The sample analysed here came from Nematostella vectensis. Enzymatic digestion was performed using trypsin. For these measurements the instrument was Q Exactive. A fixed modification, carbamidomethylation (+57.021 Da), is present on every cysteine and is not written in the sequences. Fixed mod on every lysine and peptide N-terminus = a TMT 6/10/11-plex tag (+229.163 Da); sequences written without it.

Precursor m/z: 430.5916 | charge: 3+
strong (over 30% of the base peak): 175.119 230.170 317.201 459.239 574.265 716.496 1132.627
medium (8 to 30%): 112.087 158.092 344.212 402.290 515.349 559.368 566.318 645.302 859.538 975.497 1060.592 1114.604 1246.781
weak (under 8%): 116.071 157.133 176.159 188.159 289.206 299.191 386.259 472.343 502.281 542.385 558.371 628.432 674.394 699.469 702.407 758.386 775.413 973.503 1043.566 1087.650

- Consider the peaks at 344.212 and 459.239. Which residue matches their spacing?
  The gap is 115.027, which matches aspartate (D), residue mass 115.027.

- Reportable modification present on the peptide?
  No modification to report.

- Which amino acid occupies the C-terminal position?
  It is arginine (R).

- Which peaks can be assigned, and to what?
    175.119 y1+
  716.496 y4+
  344.212 b1+
  459.239 b2+
  574.265 b3+
  645.302 b4+
  758.386 b5+
  158.092 y1-NH3+
  515.349 y2-NH3+
  628.432 y3-NH3+
  699.469 y4-NH3+
  542.385 internal ALK
  112.087 immonium R-NH3
  230.170 intact tag

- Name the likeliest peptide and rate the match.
  NDDALKR (prob. 0.99)